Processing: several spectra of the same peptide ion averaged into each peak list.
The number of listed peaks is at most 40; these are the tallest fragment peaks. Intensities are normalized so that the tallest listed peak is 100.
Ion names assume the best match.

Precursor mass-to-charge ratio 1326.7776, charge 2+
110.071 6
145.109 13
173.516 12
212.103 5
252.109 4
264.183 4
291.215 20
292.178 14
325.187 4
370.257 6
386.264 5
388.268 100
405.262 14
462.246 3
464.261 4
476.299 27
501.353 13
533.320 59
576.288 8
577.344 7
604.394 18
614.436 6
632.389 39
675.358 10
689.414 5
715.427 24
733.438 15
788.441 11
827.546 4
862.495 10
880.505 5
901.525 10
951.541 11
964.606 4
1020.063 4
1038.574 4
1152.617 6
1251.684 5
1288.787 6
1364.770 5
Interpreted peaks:
ion	m/z
immonium H	110.071
intact tag	145.109
int PN	212.103
int HN	252.109
a1+	264.183
y1+	291.215
b1+	292.178
int LPN	325.187
y2-H2O+	370.257
y2+	388.268
b2+	405.262
int PNIH	462.246
int IHNV	464.261
b3+	476.299
y3+	501.353
b4+	533.320
int PNIHN	576.288
a5+	604.394
y4+	614.436
b5+	632.389
int PNIHNV	675.358
b6-H2O+	715.427
b6+	733.438
y6+	827.546
b7-H2O+	862.495
b7+	880.505
b8+	951.541
y7+	964.606
b19++	1020.063
b9+	1038.574
b11+	1152.617
b12+	1251.684
y10+	1288.787
b13+	1364.770
Candidates:
1) (itraq4)-FLAGVTFASGGVLPNIHNVLLPK(itraq4) (near certain)
Calculated mass: 2651.5407 Da | Intensity explained: 91% | Order not shown by the fragments: P14-I16, N18-V19

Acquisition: Sample species: Plasmodium falciparum. Fragment ions were generated by HCD.